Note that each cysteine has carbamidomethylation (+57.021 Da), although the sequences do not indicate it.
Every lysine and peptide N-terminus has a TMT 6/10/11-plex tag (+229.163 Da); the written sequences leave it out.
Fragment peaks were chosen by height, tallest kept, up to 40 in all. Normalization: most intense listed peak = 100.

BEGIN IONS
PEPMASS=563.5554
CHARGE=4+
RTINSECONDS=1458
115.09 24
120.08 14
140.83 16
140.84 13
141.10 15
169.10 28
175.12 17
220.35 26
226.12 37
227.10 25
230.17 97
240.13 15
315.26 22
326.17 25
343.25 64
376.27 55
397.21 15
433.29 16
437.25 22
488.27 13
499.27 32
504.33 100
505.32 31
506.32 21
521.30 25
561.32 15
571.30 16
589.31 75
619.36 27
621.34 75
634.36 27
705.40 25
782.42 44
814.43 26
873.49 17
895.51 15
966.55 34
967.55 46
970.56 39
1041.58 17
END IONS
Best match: GNSTPQPEVAPAPAAEEK
Certainty: secure
Elemental formula: C92[13C]8H161N23[15N]2O33
Error: +1.2 ppm
Intensity explained: 39%
Bonds covered: 9 of 17
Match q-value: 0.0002
Species: Oceanidesulfovibrio marinus
Observed mass: 2250.192 Da
Assigned peaks: 230.17 -> cleaved tag; 240.13 -> internal APA; 326.17 -> internal PEV; 376.27 -> y1; 397.21 -> internal PEVA; 437.25 -> y6^2; 488.27 -> b3; 505.32 -> y2; 561.32 -> a4; 571.30 -> b4-H2O; 589.31 -> b4; 634.36 -> y3; 705.40 -> y4; 814.43 -> b6; 873.49 -> y6; 1041.58 -> y8

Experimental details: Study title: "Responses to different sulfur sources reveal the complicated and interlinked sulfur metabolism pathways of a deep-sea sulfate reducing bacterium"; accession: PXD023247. The sample under study is from Oceanidesulfovibrio marinus. Sample conditions: run type: fraction series; strain: CS1; material: cells. The digestion used trypsin. Instrument = Q Exactive Plus; fragmentation = HCD.